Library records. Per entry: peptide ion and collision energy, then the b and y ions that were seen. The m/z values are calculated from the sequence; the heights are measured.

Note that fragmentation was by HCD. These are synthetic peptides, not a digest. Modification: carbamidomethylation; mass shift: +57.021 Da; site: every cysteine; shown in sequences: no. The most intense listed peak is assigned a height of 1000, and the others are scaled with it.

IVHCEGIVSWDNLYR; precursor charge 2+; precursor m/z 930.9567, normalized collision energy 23
mass:175.119 abundance:30 assignment:y1
mass:338.182 abundance:50 assignment:y2
mass:350.219 abundance:220 assignment:b3
mass:510.249 abundance:70 assignment:b4
mass:565.309 abundance:90 assignment:y4
mass:639.292 abundance:140 assignment:b5
mass:680.336 abundance:60 assignment:y5
mass:696.313 abundance:90 assignment:b6
mass:809.397 abundance:180 assignment:b7
mass:824.880 abundance:1000 assignment:y13++
mass:866.416 abundance:70 assignment:y6
mass:874.415 abundance:70 assignment:y14++
mass:908.466 abundance:210 assignment:b8
mass:953.448 abundance:320 assignment:y7
mass:995.498 abundance:40 assignment:b9
mass:1052.516 abundance:240 assignment:y8
mass:1165.600 abundance:50 assignment:y9
mass:1181.577 abundance:30 assignment:b10
mass:1222.621 abundance:190 assignment:y10
mass:1296.604 abundance:50 assignment:b11
mass:1351.664 abundance:120 assignment:y11
mass:1410.647 abundance:20 assignment:b12
mass:1511.695 abundance:260 assignment:y12
mass:1648.754 abundance:30 assignment:y13
mass:1686.794 abundance:30 assignment:b14

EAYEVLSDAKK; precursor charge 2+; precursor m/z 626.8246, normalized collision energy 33
mass:147.113 abundance:110 assignment:y1
mass:201.087 abundance:390 assignment:b2
mass:275.208 abundance:210 assignment:y2
mass:346.245 abundance:310 assignment:y3
mass:364.150 abundance:210 assignment:b3
mass:380.732 abundance:20 assignment:y7++
mass:445.253 abundance:20 assignment:y8++
mass:461.272 abundance:160 assignment:y4
mass:493.193 abundance:140 assignment:b4
mass:526.785 abundance:120 assignment:y9++
mass:548.304 abundance:650 assignment:y5
mass:562.303 abundance:30 assignment:y10++
mass:592.261 abundance:40 assignment:b5
mass:661.388 abundance:1000 assignment:y6
mass:760.456 abundance:830 assignment:y7
mass:889.499 abundance:530 assignment:y8
mass:1052.562 abundance:280 assignment:y9
mass:1123.599 abundance:40 assignment:y10

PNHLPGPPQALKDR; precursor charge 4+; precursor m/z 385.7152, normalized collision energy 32
mass:175.085 abundance:60 assignment:b3++
mass:175.119 abundance:460 assignment:y1
mass:212.103 abundance:80 assignment:b2
mass:231.627 abundance:30 assignment:b4++
mass:266.166 abundance:30 assignment:y4++
mass:290.146 abundance:110 assignment:y2
mass:301.685 abundance:20 assignment:y5++
mass:308.664 abundance:80 assignment:b6++
mass:308.847 abundance:60 assignment:y8+++
mass:349.162 abundance:1000 assignment:b3
mass:357.190 abundance:140 assignment:b7++
mass:360.205 abundance:150 assignment:y10+++
mass:365.714 abundance:40 assignment:y6++
mass:405.716 abundance:50 assignment:b8++
mass:414.240 abundance:670 assignment:y7++
mass:418.241 abundance:290 assignment:y3
mass:462.246 abundance:200 assignment:b4
mass:462.767 abundance:890 assignment:y8++
mass:469.746 abundance:20 assignment:b9++
mass:491.277 abundance:310 assignment:y9++
mass:505.264 abundance:10 assignment:b10++
mass:531.325 abundance:240 assignment:y4
mass:539.804 abundance:170 assignment:y10++
mass:602.362 abundance:500 assignment:y5
mass:616.320 abundance:120 assignment:b6
mass:730.421 abundance:220 assignment:y6
mass:827.473 abundance:850 assignment:y7
mass:924.526 abundance:50 assignment:y8
mass:981.548 abundance:120 assignment:y9

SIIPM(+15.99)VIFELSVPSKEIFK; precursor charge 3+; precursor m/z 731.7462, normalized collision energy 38
mass:147.113 abundance:100 assignment:y1
mass:201.123 abundance:880 assignment:b2
mass:294.181 abundance:180 assignment:y2
mass:314.207 abundance:50 assignment:b3
mass:407.265 abundance:100 assignment:y3
mass:424.747 abundance:220 assignment:y7++
mass:536.308 abundance:100 assignment:y4
mass:558.296 abundance:40 assignment:b5
mass:657.364 abundance:20 assignment:b6
mass:664.403 abundance:100 assignment:y5
mass:712.395 abundance:10 assignment:y12++
mass:751.435 abundance:110 assignment:y6
mass:848.488 abundance:1000 assignment:y7
mass:940.516 abundance:20 assignment:y16++
mass:947.556 abundance:90 assignment:y8
mass:1034.588 abundance:160 assignment:y9
mass:1147.672 abundance:90 assignment:y10
mass:1276.715 abundance:80 assignment:y11
mass:1423.783 abundance:110 assignment:y12
mass:1536.867 abundance:40 assignment:y13

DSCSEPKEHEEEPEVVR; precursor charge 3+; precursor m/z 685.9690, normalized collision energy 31
mass:175.119 abundance:160 assignment:y1
mass:203.066 abundance:130 assignment:b2
mass:274.187 abundance:40 assignment:y2
mass:300.179 abundance:160 assignment:y5++
mass:363.097 abundance:100 assignment:b3
mass:373.256 abundance:60 assignment:y3
mass:535.714 abundance:120 assignment:b9++
mass:562.273 abundance:160 assignment:y9++
mass:599.351 abundance:600 assignment:y5
mass:600.235 abundance:80 assignment:b10++
mass:626.794 abundance:50 assignment:y10++
mass:664.757 abundance:70 assignment:b11++
mass:728.394 abundance:200 assignment:y6
mass:729.278 abundance:60 assignment:b12++
mass:739.368 abundance:1000 assignment:y12++
mass:803.889 abundance:70 assignment:y13++
mass:847.405 abundance:400 assignment:y14++
mass:857.436 abundance:340 assignment:y7
mass:927.420 abundance:170 assignment:y15++
mass:986.479 abundance:250 assignment:y8
mass:1123.538 abundance:110 assignment:y9
mass:1252.580 abundance:50 assignment:y10

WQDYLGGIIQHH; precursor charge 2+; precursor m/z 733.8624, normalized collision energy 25
mass:156.077 abundance:220 assignment:y1
mass:293.136 abundance:160 assignment:y2
mass:315.145 abundance:490 assignment:b2
mass:421.194 abundance:130 assignment:y3
mass:430.172 abundance:240 assignment:b3
mass:534.278 abundance:200 assignment:y4
mass:576.793 abundance:50 assignment:y10++
mass:593.235 abundance:130 assignment:b4
mass:640.823 abundance:160 assignment:y11++
mass:647.362 abundance:70 assignment:y5
mass:704.384 abundance:190 assignment:y6
mass:706.320 abundance:160 assignment:b5
mass:761.405 abundance:980 assignment:y7
mass:874.489 abundance:440 assignment:y8
mass:933.446 abundance:80 assignment:b8
mass:1037.553 abundance:250 assignment:y9
mass:1046.531 abundance:60 assignment:b9
mass:1152.580 abundance:1000 assignment:y10
mass:1174.589 abundance:40 assignment:b10
mass:1280.638 abundance:40 assignment:y11
mass:1311.648 abundance:80 assignment:b11

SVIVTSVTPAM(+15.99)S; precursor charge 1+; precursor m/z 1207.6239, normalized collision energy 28
mass:187.108 abundance:30 assignment:b2
mass:253.085 abundance:110 assignment:y2
mass:300.192 abundance:170 assignment:b3
mass:324.122 abundance:50 assignment:y3
mass:399.260 abundance:140 assignment:b4
mass:421.175 abundance:1000 assignment:y4
mass:500.308 abundance:140 assignment:b5
mass:522.223 abundance:530 assignment:y5
mass:587.340 abundance:50 assignment:b6
mass:621.291 abundance:30 assignment:y6
mass:686.408 abundance:30 assignment:b7
mass:708.323 abundance:30 assignment:y7
mass:787.456 abundance:130 assignment:b8
mass:809.371 abundance:30 assignment:y8
mass:884.509 abundance:10 assignment:b9
mass:955.546 abundance:10 assignment:b10

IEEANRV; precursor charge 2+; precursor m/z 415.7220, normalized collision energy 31
mass:118.086 abundance:50 assignment:y1
mass:243.134 abundance:240 assignment:b2
mass:274.187 abundance:50 assignment:y2
mass:388.230 abundance:50 assignment:y3
mass:459.267 abundance:300 assignment:y4
mass:588.310 abundance:1000 assignment:y5
mass:717.353 abundance:850 assignment:y6

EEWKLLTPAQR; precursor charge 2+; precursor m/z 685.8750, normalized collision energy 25
mass:175.119 abundance:90 assignment:y1
mass:259.092 abundance:100 assignment:b2
mass:445.172 abundance:130 assignment:b3
mass:463.793 abundance:130 assignment:y8++
mass:471.267 abundance:400 assignment:y4
mass:556.832 abundance:410 assignment:y9++
mass:572.315 abundance:510 assignment:y5
mass:573.267 abundance:60 assignment:b4
mass:621.354 abundance:20 assignment:y10++
mass:685.399 abundance:1000 assignment:y6
mass:798.483 abundance:800 assignment:y7
mass:900.483 abundance:110 assignment:b7
mass:926.578 abundance:170 assignment:y8
mass:1112.657 abundance:30 assignment:y9

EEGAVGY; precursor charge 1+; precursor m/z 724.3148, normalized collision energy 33
mass:182.081 abundance:300 assignment:y1
mass:239.103 abundance:371 assignment:y2
mass:259.092 abundance:286 assignment:b2
mass:316.114 abundance:628 assignment:b3
mass:338.171 abundance:214 assignment:y3
mass:387.151 abundance:1000 assignment:b4
mass:486.219 abundance:143 assignment:b5

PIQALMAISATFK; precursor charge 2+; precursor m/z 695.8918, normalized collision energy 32
mass:147.113 abundance:100 assignment:y1
mass:211.144 abundance:600 assignment:b2
mass:294.181 abundance:170 assignment:y2
mass:339.203 abundance:850 assignment:b3
mass:395.229 abundance:220 assignment:y3
mass:410.240 abundance:660 assignment:b4
mass:466.266 abundance:170 assignment:y4
mass:523.324 abundance:220 assignment:b5
mass:553.298 abundance:500 assignment:y5
mass:590.823 abundance:10 assignment:y11++
mass:654.364 abundance:80 assignment:b6
mass:666.382 abundance:340 assignment:y6
mass:725.401 abundance:130 assignment:b7
mass:737.419 abundance:640 assignment:y7
mass:838.486 abundance:40 assignment:b8
mass:868.460 abundance:1000 assignment:y8
mass:981.544 abundance:650 assignment:y9
mass:1052.581 abundance:850 assignment:y10
mass:1180.639 abundance:800 assignment:y11
mass:1293.724 abundance:110 assignment:y12

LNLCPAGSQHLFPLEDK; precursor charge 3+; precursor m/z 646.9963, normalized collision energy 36
mass:147.113 abundance:200 assignment:y1
mass:228.134 abundance:1000 assignment:b2
mass:262.140 abundance:370 assignment:y2
mass:341.218 abundance:340 assignment:b3
mass:391.182 abundance:160 assignment:y3
mass:504.266 abundance:70 assignment:y4
mass:601.319 abundance:690 assignment:y5
mass:635.825 abundance:40 assignment:y11++
mass:671.344 abundance:130 assignment:y12++
mass:719.870 abundance:390 assignment:y13++
mass:748.388 abundance:350 assignment:y6
mass:799.885 abundance:40 assignment:y14++
mass:839.424 abundance:160 assignment:b15++
mass:861.472 abundance:150 assignment:y7
mass:1213.621 abundance:20 assignment:y10
mass:1270.643 abundance:100 assignment:y11
mass:1341.680 abundance:40 assignment:y12
mass:1438.733 abundance:90 assignment:y13